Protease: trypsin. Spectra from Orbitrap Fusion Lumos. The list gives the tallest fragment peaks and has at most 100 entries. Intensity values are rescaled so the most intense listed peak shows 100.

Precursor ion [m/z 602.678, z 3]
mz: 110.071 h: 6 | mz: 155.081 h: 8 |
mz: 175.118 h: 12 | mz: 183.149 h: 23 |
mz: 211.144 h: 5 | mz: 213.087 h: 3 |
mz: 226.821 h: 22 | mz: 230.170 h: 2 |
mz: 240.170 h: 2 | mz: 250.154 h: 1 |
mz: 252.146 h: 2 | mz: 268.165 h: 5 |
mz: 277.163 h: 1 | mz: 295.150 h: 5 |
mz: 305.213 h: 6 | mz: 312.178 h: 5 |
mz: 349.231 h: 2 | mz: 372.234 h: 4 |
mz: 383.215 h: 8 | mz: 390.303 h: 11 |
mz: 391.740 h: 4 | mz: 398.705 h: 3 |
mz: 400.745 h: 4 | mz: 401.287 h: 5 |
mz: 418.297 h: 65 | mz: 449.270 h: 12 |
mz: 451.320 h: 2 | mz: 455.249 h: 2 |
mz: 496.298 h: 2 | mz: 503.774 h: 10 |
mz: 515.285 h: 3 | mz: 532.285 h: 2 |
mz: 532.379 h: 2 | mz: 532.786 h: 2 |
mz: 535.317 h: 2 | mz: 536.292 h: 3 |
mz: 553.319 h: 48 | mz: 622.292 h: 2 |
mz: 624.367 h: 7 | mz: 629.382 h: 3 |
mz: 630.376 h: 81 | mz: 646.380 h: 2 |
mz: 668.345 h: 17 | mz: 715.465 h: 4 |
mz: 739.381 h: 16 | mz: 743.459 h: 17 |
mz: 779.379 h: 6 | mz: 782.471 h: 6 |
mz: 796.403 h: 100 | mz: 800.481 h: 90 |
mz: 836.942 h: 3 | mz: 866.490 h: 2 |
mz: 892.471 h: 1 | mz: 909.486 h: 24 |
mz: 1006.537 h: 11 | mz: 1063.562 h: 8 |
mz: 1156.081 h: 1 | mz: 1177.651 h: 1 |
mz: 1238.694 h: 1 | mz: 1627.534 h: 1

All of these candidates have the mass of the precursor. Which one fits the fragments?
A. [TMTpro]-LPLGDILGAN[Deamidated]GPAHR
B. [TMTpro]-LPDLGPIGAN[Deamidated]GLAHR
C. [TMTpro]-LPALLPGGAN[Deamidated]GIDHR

B, [TMTpro]-LPDLGPIGAN[Deamidated]GLAHR. The counts of b and y ions that match are 7 for A, 20 for B and 3 for C.

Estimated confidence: confident, 99%
Annotation:
y1: 175.12
y2: 312.18
y3: 383.22
y4: 496.30
y5: 553.32
y5++: 277.16
y6: 668.35
y7: 739.38
y8: 796.40
y8++: 398.71
y9: 909.49
y9++: 455.25
y10: 1006.54
y10++: 503.77
y11: 1063.56
y11++: 532.29
b1: 418.30
b3: 630.38
b4: 743.46
b5: 800.48
y2-NH3: 295.15
y5-NH3: 536.29
y8-NH3: 779.38
b5-H2O: 782.47
a1: 390.30
a4: 715.47
internal-GP: 155.08
internal-PI-CO: 183.15
internal-PI: 211.14
internal-PD: 213.09
internal-LGP: 268.17
H immonium: 110.07
tag ion: 305.21
y11++ 13C: 532.79